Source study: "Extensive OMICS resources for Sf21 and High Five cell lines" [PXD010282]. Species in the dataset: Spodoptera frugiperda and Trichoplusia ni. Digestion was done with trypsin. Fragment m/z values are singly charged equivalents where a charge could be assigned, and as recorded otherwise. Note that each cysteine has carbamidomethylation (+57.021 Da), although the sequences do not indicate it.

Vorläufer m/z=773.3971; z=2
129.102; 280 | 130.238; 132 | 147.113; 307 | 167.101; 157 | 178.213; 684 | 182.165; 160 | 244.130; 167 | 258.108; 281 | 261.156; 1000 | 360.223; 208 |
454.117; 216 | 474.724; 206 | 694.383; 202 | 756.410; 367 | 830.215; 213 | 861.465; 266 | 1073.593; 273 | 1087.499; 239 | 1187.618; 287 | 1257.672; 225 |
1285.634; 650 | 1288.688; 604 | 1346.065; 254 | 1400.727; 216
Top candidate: (carb)-DVTNSELREVVNK
Probability: 85%
Close rivals: something unlisted, probability 15%
Modified residues: carbamylation on the N-terminus
Formula: C63H108N20O25
Precursor mass error: +0.1 ppm
Explained intensity: 55%
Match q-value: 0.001
Species: Spodoptera frugiperda
Measured neutral mass: 1544.780 Da
Annotation: 261.16 = y2; 1285.63 = b11; 1288.69 = y11; 147.11 = y1; 258.11 = b2; 129.10 = y1-H2O; 1073.59 = y9; 1087.50 = b9; 360.22 = y3; 694.38 = y12^2; 244.13 = y2-NH3